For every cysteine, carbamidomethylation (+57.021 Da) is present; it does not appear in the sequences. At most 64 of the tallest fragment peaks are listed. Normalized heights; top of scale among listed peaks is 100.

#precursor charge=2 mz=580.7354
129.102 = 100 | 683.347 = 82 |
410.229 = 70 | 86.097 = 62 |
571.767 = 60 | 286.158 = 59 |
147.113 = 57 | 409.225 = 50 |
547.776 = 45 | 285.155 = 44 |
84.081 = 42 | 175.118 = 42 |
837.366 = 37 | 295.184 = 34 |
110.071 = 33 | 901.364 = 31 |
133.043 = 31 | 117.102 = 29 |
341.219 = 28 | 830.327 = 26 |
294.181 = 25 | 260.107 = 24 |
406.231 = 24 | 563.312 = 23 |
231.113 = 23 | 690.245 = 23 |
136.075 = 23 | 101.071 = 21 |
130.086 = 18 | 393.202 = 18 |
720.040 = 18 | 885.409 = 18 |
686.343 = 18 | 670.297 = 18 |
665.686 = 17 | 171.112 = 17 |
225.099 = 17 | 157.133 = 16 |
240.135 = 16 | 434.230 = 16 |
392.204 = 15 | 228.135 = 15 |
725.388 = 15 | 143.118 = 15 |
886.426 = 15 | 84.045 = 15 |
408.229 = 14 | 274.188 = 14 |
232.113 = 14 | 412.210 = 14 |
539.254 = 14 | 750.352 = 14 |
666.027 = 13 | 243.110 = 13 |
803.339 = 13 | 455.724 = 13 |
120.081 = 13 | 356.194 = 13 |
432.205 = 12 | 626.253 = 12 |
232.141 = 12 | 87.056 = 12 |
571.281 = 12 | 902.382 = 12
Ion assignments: [(84.05, "immonium Q-NH3"), (101.07, "immonium Q"), (133.04, "immonium C(cam)"), (136.08, "immonium Y"), (175.12, "y1"), (232.11, "a2"), (260.11, "b2"), (670.30, "y5"), (830.33, "y6"), (837.37, "y7-CH4SO"), (901.36, "y7")]
Proposed sequence: VCACGM(+15.99)QYR, probability 0.90
PTMs: oxidation on M6
Molecular formula: C45H73N15O15S3
Calculated mass: 1159.4573 Da
Mass error: -0.9 ppm
Bonds covered: 4 of 8
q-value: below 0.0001
Protein: EGF-like domain-containing protein (A0A7M7PZD4)
Precursor neutral mass: 1159.456 Da
Order not fixed by the main ion series: V1-C2, G5-Y8

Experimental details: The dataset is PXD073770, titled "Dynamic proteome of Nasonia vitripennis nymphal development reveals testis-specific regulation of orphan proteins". Taxon: Nasonia vitripennis. Enzyme used for proteolysis: trypsin. Mass spectrometer used: Q Exactive HF.